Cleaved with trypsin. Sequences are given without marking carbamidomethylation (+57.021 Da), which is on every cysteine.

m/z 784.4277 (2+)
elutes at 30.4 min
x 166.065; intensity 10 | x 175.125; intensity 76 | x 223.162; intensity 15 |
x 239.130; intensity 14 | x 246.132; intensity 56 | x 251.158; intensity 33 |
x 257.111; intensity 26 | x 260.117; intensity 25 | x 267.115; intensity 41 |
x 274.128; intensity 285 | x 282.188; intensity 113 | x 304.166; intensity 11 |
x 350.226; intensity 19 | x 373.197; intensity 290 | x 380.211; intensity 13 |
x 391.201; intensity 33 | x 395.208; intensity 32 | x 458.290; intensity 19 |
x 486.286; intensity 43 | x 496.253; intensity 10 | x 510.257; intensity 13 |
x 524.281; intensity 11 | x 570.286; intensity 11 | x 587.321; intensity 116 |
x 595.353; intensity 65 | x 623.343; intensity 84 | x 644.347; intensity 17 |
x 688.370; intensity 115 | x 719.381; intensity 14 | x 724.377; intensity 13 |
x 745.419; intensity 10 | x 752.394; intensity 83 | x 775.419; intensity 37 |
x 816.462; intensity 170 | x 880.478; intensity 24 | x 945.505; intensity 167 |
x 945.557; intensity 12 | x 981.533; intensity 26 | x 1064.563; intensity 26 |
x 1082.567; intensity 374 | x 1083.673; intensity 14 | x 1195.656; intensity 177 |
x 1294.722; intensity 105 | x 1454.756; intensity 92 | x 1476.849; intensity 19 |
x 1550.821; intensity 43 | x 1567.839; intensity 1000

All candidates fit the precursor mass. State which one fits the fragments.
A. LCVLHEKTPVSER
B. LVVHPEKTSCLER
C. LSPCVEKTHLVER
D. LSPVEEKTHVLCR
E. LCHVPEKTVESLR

Candidate A, LCVLHEKTPVSER.

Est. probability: 0.99
Peak identities: 175.125 = y_1, 223.162 = internal-LH-28, 246.132 = a_2, 251.158 = internal-LH, 267.115 = internal-HE, 274.128 = b_2, 304.166 = y_2, 350.226 = internal-VLH, 373.197 = b_3, 391.201 = y_3, 395.208 = internal-HEK, 458.290 = a_4, 486.286 = b_4, 496.253 = internal-HEKT, 510.257 = internal-CVLH, 570.286 = y_5-17, 587.321 = y_5, 595.353 = a_5, 623.343 = b_5, 688.370 = y_6, 719.381 = y_12-17^2, 752.394 = b_6, 775.419 = prec-18^2, 816.462 = y_7, 880.478 = b_7, 945.505 = y_8, 981.533 = b_8, 1064.563 = y_9-18, 1082.567 = y_9, 1195.656 = y_10, 1294.722 = y_11, 1454.756 = y_12, 1567.839 = prec